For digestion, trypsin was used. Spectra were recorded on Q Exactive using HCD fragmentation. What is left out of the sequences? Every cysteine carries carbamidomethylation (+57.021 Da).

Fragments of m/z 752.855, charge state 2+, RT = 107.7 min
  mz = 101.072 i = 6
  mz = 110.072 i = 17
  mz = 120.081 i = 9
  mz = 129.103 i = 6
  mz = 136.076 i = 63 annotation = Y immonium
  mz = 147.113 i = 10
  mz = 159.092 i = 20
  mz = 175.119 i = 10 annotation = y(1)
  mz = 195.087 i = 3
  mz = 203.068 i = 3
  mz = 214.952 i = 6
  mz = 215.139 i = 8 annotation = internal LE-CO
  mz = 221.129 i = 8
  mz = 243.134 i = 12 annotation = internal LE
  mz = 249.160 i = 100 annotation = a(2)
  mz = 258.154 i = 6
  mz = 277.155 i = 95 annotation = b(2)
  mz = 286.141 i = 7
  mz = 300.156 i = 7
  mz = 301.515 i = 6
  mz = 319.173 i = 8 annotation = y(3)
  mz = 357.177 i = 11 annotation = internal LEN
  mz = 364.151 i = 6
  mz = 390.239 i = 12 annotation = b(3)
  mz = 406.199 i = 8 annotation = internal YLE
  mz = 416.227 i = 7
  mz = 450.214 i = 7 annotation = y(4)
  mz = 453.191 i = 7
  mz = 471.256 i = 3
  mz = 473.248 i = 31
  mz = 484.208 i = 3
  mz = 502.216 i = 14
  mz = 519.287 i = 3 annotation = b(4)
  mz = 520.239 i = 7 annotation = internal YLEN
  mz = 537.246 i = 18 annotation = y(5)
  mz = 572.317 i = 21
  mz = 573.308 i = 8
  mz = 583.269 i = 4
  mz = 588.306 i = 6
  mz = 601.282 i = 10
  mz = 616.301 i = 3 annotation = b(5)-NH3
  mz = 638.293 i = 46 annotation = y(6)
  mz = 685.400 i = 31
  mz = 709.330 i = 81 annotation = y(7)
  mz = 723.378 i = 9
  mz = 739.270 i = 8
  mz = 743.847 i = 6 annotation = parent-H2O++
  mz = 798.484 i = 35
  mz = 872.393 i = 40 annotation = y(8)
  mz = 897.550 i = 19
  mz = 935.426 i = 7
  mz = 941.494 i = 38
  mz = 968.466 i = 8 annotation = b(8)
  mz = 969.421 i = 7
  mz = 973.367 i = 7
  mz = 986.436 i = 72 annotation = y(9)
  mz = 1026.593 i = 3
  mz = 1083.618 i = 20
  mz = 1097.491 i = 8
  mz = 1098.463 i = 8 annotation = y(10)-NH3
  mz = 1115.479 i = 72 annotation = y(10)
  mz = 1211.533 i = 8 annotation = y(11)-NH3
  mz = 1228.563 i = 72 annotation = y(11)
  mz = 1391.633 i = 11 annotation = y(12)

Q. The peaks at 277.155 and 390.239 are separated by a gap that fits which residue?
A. Delta = 113.084; match: leucine or isoleucine (L/I) (residue mass 113.084).

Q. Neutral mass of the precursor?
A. Multiplying (m/z − 1.00728) by 2 gives a neutral mass of 1503.695 Da.

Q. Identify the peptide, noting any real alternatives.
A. IYLENYATSMGSR [confident, 99%]

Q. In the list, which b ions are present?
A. b2, b3, b4 and b8.